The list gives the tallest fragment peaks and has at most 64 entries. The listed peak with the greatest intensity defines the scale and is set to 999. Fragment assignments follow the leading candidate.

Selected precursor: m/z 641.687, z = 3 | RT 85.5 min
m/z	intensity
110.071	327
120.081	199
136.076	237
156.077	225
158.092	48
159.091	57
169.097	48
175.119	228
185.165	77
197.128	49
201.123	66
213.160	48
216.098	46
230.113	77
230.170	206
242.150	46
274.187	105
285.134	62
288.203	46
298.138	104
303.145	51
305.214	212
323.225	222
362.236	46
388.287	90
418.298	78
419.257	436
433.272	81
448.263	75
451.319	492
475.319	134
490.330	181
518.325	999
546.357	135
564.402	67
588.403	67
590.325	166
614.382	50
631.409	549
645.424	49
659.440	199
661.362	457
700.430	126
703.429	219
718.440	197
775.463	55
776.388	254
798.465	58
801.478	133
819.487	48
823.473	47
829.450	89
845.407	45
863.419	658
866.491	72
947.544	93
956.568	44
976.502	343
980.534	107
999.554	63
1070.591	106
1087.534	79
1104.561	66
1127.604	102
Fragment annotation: y1-NH3 at 158.09, y1 at 175.12, int. VL-CO at 185.17, int. LS at 201.12, int. VL at 213.16, int. SQ at 216.10, int. TQ at 230.11, int. QL at 242.15, y2 at 288.20, whole tag at 305.21, b1 at 419.26, a2 at 490.33, b2 at 518.33, y5 at 590.33, b3-NH3 at 614.38, b3 at 631.41, y6 at 661.36, b4-H2O at 700.43, b4 at 718.44, y7 at 776.39, b5-H2O at 801.48, b5 at 819.49, y8-H2O at 845.41, y8 at 863.42, b6 at 947.54, y9 at 976.50, y10-NH3 at 1087.53, y10 at 1104.56
Best match: [+304.2071]-NVLSTQLSDASQSLR
Estimated probability: 0.99
Close rivals: nothing close
Modifications: a TMTpro tag on the N-terminus | Molecular formula: C74[13C]7H140N22[15N]2O29 | Calculated monoisotopic mass: 1922.0394 Da | Share of listed intensity explained: 57% | Cleavages seen: 12 of 14 | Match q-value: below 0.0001 | Protein: Golgb1 protein (Golgb1, B2RWW2) | Protein positions: 3042-3056 | Species: Mus musculus

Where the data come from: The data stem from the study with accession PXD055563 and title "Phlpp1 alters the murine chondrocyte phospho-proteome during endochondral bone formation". The sample derives from Mus musculus. Sample details: material: chondrocytes; extract: total protein (unenriched); fraction: 06. Proteolysis was carried out with trypsin. Instrument | Orbitrap Fusion Lumos.